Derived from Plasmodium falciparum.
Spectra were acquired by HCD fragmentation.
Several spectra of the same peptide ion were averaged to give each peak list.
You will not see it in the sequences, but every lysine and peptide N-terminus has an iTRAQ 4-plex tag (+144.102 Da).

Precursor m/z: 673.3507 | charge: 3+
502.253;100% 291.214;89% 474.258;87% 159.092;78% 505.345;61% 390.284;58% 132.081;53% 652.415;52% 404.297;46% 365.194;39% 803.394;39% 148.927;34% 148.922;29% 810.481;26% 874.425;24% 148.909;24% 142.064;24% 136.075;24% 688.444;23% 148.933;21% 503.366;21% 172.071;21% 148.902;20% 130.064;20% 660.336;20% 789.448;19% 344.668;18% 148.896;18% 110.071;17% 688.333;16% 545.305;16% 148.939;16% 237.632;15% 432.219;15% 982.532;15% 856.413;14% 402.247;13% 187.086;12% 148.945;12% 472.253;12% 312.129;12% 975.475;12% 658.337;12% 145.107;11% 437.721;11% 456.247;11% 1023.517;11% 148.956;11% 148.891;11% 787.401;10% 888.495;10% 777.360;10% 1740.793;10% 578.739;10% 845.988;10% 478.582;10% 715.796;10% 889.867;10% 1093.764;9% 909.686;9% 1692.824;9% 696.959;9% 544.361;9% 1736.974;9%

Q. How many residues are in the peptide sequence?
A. Its length is 15 residues.

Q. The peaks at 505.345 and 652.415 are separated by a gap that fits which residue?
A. Gap 147.070: phenylalanine (F), residue mass 147.068.

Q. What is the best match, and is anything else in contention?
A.
- GYHWVSYGNGTFTLK	99%

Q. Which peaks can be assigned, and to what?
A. 502.253 [b3]; 291.214 [y1]; 474.258 [a3]; 159.092 [immonium W]; 505.345 [y3]; 652.415 [y4]; 404.297 [y2]; 365.194 [b2]; 810.481 [y6]; 874.425 [b6]; 136.075 [immonium Y]; 172.071 [internal-GN]; 660.336 [a4]; 344.668 [b4++]; 110.071 [immonium H]; 688.333 [b4]; 856.413 [b6-H2O]; 145.107 [cleaved tag]; 437.721 [b6++]; 787.401 [b5]